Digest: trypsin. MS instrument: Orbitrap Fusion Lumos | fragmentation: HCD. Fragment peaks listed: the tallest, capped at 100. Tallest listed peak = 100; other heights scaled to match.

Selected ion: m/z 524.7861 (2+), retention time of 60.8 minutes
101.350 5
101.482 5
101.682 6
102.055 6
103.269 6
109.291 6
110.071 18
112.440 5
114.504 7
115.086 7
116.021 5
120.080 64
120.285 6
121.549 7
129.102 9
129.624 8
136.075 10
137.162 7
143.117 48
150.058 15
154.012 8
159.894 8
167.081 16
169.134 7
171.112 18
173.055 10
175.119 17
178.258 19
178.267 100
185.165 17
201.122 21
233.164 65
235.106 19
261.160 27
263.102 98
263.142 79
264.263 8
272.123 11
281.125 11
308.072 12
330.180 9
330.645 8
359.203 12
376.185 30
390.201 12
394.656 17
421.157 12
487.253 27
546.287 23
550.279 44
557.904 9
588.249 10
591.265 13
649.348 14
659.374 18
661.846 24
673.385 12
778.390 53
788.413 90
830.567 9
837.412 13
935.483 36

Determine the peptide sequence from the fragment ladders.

The precursor ion (m/z 524.7861, charge 2+) has a neutral mass of 1047.558 Da.

y series from the C-terminal end, starting value H2O + H+ (19.018):
y1 175.119: +156.101 = R
y 546.287: +371.168 = residues left unassigned
y 659.374: +113.087 = L/I
y 788.413: +129.039 = E
y 935.483: +147.070 = F
From the last y ion to the intact peptide (MH+): 113.08 = L/I

From the N-terminus, the b series, with one proton (1.007) as its origin:
b2 261.160: +260.153 = possibly F + L/I
b3 390.201: +129.041 = E

These steps get as far as LFEL(371.168 Da)R, leaving the gaps open. I and L are not distinguished.

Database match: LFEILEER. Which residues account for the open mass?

371.168 = LEE (calculated 371.169)
Calculated mass 1047.560 Da; observed 1047.558 Da.

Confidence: 98%
Annotated peaks: 102.055 = Imm-E, 120.080 = Imm-F, 175.119 = y1, 233.164 = a2, 261.160 = b2, 390.201 = b3, 546.287 = y4, 659.374 = y5, 788.413 = y6, 935.483 = y7